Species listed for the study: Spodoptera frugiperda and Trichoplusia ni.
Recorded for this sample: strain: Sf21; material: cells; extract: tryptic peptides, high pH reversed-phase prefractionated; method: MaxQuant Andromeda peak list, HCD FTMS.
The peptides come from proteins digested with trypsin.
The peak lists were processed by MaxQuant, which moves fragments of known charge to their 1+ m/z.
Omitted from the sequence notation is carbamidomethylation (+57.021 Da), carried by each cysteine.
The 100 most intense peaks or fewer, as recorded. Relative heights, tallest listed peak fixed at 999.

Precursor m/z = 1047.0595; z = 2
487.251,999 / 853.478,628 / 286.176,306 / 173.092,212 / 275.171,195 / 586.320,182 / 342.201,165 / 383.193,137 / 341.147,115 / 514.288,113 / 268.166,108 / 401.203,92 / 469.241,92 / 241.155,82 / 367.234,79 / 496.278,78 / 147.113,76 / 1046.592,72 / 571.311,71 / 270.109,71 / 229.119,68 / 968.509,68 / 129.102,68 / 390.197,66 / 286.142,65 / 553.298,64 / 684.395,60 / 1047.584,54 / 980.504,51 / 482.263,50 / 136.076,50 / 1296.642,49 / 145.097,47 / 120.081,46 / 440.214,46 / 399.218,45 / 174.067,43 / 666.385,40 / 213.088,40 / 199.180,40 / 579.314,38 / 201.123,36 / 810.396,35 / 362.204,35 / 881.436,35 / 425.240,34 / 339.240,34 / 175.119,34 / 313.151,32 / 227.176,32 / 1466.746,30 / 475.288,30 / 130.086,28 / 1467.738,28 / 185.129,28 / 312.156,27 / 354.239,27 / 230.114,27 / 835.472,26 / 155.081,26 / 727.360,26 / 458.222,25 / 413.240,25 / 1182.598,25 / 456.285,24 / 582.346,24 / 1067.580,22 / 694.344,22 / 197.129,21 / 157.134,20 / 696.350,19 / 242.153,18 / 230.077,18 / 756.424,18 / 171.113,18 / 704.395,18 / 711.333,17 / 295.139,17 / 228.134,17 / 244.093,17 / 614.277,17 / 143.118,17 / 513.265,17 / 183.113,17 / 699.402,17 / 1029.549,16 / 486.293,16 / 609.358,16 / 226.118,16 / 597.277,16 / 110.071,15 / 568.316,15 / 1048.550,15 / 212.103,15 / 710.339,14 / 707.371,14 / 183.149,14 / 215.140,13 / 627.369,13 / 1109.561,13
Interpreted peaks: 147.11 is y1, 275.17 is y3, 390.20 is y4, 487.25 is y5, 586.32 is y6, 699.40 is y7, 756.42 is y8, 853.48 is y9, 968.51 is y10, 1067.58 is y11, 1182.60 is y12, 1296.64 is y13, 1466.75 is y15, 173.09 is b2, 286.18 is b3, 514.29 is b5, 627.37 is b6, 684.40 is b7, 129.10 is y1-H2O, 130.09 is y1-NH3, 201.12 is y2-NH3, 469.24 is y5-H2O, 835.47 is y9-H2O, 155.08 is b2-H2O, 268.17 is b3-H2O, 496.28 is b5-H2O, 609.36 is b6-H2O, 666.39 is b7-H2O, 145.10 is a2, 486.29 is a5, 143.12 is internal LG-CO, 157.13 is internal AI-CO, 171.11 is internal LG, 185.13 is internal AI, 197.13 is internal VP, 199.18 is internal II-CO, 213.09 is internal DP, 227.18 is internal II, 228.13 is internal LN, 229.12 is internal ID, 230.08 is internal ND, 244.09 is internal DGA, 270.11 is internal DPG, 286.14 is internal DLG, 312.16 is internal VDP, 341.15 is internal PDGA, 342.20 is internal IID, 367.23 is internal PGLV, 383.19 is internal DPGL, 413.24 is internal AIID, 425.24 is internal LVPD, 579.31 is internal PGLVPD, 1467.74 is y15 iso1
Call: TAIIDLGLNDVDPGLVPDGAK
Chance of being right: 95%
Other candidates: n/a
Modified residues: none
Calculated mass: 2092.1052 Da
Precursor error: -0.4 ppm
Measured neutral mass: 2092.104 Da